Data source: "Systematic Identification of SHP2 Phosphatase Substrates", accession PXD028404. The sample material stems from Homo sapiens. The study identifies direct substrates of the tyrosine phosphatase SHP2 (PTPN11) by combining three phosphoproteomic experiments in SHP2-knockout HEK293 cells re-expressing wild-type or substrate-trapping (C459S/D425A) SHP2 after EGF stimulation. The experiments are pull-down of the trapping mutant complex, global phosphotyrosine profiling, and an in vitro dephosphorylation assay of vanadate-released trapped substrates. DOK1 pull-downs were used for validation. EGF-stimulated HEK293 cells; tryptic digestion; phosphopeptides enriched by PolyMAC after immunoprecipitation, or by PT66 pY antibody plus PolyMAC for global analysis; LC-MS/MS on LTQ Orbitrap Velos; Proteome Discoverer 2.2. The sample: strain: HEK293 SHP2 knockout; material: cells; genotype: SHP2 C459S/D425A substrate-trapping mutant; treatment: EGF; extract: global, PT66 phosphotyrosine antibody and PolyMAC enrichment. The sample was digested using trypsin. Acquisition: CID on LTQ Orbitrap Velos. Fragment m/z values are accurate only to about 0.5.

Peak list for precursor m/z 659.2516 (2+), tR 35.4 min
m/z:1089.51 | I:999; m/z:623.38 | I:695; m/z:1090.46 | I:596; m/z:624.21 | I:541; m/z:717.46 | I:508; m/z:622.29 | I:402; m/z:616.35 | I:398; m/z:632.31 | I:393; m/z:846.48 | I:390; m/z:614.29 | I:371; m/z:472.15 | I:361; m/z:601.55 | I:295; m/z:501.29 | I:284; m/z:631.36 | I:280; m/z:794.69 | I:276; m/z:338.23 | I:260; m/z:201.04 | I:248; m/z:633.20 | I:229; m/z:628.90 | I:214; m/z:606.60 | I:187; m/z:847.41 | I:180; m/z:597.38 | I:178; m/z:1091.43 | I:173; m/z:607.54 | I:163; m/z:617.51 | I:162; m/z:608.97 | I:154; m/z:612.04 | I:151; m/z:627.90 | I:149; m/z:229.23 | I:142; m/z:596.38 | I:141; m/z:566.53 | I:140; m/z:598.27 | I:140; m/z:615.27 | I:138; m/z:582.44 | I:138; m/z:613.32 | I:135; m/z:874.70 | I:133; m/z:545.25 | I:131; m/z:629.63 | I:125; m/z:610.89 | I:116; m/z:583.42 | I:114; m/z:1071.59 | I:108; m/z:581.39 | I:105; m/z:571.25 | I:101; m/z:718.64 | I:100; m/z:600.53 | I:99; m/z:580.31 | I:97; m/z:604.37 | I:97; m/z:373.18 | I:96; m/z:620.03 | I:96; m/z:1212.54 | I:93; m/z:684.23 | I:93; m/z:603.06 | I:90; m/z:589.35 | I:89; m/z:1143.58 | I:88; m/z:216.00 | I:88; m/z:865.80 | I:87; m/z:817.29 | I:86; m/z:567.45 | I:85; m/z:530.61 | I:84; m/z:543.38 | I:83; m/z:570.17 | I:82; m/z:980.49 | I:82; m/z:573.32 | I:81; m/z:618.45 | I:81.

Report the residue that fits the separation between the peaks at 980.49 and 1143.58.
The two peaks differ by 163.09; this matches tyrosine (Y), residue mass 163.06.

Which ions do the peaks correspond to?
{"b2": 229.23, "y2": 338.23, "b3": 472.15, "y3": 501.29, "y7 2+": 545.25, "a4": 573.32, "y4": 616.35, "y4 isotope": 617.51, "b5-H2O": 684.23, "y5": 717.46, "y5 isotope": 718.64, "b6": 817.29, "y6": 846.48, "y6 isotope": 847.41, "b7": 980.49, "y7": 1089.51, "y7 isotope": 1090.46, "b8": 1143.58}

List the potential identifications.
DIY[Phospho]ETDYYR, secure

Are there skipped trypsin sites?
No missed cleavages.

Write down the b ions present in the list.
b2, b3, b6, b7 and b8.